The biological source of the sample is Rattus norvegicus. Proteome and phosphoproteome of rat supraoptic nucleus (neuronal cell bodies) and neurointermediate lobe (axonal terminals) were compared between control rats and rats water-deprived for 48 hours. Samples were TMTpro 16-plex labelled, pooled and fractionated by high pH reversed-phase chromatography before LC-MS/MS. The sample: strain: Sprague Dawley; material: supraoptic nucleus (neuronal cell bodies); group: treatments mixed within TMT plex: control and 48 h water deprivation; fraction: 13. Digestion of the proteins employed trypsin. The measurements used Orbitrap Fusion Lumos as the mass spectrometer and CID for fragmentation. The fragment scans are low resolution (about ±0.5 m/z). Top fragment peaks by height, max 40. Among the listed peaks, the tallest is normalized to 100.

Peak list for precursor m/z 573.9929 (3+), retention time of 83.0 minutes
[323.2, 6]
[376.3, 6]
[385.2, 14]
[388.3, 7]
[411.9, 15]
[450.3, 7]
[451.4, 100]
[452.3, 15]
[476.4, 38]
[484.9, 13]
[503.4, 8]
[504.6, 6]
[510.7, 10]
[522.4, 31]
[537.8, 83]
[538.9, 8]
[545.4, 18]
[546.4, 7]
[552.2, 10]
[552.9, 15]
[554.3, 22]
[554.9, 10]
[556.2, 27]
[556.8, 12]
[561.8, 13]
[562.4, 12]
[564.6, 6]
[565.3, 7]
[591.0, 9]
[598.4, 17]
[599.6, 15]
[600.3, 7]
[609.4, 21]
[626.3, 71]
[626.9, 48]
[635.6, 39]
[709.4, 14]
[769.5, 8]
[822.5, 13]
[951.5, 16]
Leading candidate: (tmtpro)-GALYLEC(cam)SAK(tmtpro)
ID confidence: 0.99
Cleavages seen: 7 of 9
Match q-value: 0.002
Protein: RCG21806 (Rhof, A6J167)
Protein positions: 167-176
Organism: Rattus norvegicus
Assigned peaks:
385.2,y4(2+)
411.9,b5(2+)
451.4,y1
452.3,y1 iso1
476.4,b6(2+)
522.4,y2
546.4,b3
556.2,b7(2+)
591.0,b8-H2O(2+)
609.4,y3
626.3,b9-H2O(2+)
635.6,b9(2+)
709.4,b4
769.5,y4
822.5,b5
951.5,b6